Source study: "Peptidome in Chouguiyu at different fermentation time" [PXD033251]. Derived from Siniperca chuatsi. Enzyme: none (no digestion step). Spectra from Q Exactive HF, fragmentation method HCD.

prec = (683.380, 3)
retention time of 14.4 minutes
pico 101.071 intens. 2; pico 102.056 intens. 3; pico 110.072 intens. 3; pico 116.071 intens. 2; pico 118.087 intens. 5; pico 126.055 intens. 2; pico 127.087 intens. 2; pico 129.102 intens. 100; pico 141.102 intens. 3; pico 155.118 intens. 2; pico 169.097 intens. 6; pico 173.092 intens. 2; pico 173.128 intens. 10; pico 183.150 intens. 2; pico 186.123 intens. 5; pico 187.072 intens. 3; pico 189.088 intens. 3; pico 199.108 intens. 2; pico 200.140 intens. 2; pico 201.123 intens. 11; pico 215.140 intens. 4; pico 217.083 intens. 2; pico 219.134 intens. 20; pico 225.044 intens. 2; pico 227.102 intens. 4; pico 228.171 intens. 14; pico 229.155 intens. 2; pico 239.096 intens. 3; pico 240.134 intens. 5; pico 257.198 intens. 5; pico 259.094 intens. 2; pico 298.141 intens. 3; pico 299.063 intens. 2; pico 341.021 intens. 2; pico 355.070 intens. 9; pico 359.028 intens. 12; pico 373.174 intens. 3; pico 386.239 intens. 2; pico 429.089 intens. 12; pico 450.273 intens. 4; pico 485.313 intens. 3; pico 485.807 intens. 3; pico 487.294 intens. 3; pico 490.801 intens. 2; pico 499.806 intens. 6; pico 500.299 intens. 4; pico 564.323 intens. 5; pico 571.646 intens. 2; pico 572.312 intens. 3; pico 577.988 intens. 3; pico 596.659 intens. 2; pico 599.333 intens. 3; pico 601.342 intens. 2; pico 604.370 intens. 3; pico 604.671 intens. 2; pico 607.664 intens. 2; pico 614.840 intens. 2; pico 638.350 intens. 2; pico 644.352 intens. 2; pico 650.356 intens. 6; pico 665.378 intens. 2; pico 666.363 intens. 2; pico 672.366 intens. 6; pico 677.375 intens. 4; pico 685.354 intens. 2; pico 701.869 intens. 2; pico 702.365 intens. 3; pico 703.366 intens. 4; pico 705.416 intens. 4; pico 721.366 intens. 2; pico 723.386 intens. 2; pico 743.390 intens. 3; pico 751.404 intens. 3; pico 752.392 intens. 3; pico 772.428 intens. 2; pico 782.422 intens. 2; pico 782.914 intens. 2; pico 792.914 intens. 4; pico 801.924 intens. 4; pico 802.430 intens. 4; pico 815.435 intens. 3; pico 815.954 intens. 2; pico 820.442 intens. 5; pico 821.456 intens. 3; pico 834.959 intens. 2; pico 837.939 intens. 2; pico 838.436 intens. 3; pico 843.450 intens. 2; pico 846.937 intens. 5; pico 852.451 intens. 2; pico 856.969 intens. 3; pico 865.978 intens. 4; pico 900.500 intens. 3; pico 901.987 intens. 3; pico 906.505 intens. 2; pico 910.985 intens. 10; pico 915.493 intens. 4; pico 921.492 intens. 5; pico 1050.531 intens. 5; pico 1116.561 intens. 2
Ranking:
  VKKEGGKATVETDTGKTVTV (firm, 99%)
Mods: none; Monoisotopic mass: 2047.1161 Da; Order not fixed by the main ion series: G5-T9
Peak assignments:
* 102.056 = immonium E
* 118.087 = y1+
* 201.123 = y2-H2O+
* 219.134 = y2+
* 228.171 = b2+
* 386.239 = KKE internal
* 450.273 = b9++
* 485.313 = b4+
* 490.801 = b10-H2O++
* 499.806 = b10++
* 564.323 = b11++
* 604.370 = y6+
* 614.840 = b12++
* 650.356 = y19+++
* 672.366 = b13++
* 677.375 = precursor-H2O+++
* 705.416 = y7+
* 751.404 = b15++
* 782.422 = y16++
* 802.430 = y8-H2O+
* 815.435 = b16++
* 820.442 = y8+
* 837.939 = y17-H2O++
* 838.436 = y17-NH3++
* 846.937 = y17++
* 856.969 = b17-H2O++
* 865.978 = b17++
* 901.987 = y18-H2O++
* 906.505 = b18-H2O++
* 910.985 = y18++
* 915.493 = b18++
* 921.492 = y9+
* 1050.531 = y10+